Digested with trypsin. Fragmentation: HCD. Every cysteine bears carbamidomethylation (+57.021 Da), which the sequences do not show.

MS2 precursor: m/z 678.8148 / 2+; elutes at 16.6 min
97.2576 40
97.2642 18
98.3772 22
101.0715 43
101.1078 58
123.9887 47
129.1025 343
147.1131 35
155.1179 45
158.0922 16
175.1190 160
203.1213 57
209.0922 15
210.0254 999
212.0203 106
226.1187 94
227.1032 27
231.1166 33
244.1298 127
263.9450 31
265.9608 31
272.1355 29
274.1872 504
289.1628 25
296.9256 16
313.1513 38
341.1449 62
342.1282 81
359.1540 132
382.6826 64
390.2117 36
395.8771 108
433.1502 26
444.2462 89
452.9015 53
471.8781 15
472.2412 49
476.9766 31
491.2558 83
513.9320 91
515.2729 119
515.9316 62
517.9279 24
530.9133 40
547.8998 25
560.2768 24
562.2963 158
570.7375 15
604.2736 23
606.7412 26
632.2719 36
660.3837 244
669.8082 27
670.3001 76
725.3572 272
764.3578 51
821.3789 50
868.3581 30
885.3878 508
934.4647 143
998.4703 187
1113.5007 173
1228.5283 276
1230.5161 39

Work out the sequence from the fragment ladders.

Precursor: m/z 678.8148; charge: 2+; neutral mass: 1355.615 Da.

y series, reading in from the C-terminus, initial value water plus a proton (19.018):
y1 175.1190: +156.1012 = R
y2 289.1628: +114.0438 = N
y3 390.2117: +101.0489 = T
y4 491.2558: +101.0441 = T
y5 562.2963: +71.0405 = A
y6 725.3572: +163.0609 = Y
y7 885.3878: +160.0306 = C(+57.02)
y8 998.4703: +113.0825 = L/I
y9 1113.5007: +115.0304 = D
y10 1228.5283: +115.0276 = D
Last y -> MH+ (whole peptide): 128.09 = K

Beginning at a proton (1.007), read the b ions from the N-terminus:
b2 244.1298: +243.1225 = a gap that fits D + K, or R + S (order open)
b3 359.1540: +115.0242 = D
b4 472.2412: +113.0872 = L/I
b5 632.2719: +160.0307 = C(+57.02)

The spectrum matches KDDICYATTNR, whose calculated mass is 1355.614 Da. These steps cannot tell L from I.

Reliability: confident, 99%
Ion assignments:
885.3878,y7
1228.5283,y10
725.3572,y6
998.4703,y8
1113.5007,y9
175.1190,y1
562.2963,y5
359.1540,b3
244.1298,b2
226.1187,b2-H2O
444.2462,a4
491.2558,y4
342.1282,b3-NH3
670.3001,p-NH3(2+)
341.1449,b3-H2O
101.1078,a1
472.2412,b4
632.2719,b5
390.2117,y3
868.3581,y7-NH3
272.1355,y2-NH3
669.8082,p-H2O(2+)
227.1032,b2-NH3
289.1628,y2
604.2736,a5
158.0922,y1-NH3